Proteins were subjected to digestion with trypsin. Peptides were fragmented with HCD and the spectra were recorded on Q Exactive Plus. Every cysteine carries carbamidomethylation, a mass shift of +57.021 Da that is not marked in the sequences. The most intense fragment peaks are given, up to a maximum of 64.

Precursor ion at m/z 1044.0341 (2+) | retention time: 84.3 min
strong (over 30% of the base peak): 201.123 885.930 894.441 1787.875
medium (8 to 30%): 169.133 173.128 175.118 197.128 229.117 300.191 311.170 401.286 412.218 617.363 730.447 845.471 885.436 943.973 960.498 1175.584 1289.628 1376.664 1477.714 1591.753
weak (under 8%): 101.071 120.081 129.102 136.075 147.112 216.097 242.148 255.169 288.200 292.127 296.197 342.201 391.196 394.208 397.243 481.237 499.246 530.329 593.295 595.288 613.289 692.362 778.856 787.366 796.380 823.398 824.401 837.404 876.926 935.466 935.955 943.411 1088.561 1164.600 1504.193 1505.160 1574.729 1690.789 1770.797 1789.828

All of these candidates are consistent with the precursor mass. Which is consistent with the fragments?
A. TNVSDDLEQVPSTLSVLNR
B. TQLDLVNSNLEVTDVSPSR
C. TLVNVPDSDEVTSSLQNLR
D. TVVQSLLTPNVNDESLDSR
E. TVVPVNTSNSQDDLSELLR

Chosen: E (TVVPVNTSNSQDDLSELLR).

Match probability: 0.99
Fragment annotation:
175.118,y1
288.200,y2
401.286,y3
530.329,y4
617.363,y5
730.447,y6
845.471,y7
960.498,y8
1088.561,y9
1175.584,y10
1289.628,y11
1376.664,y12
1477.714,y13
1591.753,y14
796.380,y14^2
1787.875,y16
894.441,y16^2
943.973,y17^2
201.123,b2
300.191,b3
397.243,b4
1574.729,y14-NH3
837.404,y15-NH3^2
885.436,y16-H2O^2
885.930,y16-NH3^2
935.466,y17-NH3^2
173.128,a2
169.133,int. VP-CO
197.128,int. VP
216.097,int. NT
229.117,int. DL
296.197,int. VVP
311.170,int. PVN
412.218,int. PVNT
613.289,int. PVNTSN
101.071,Q immonium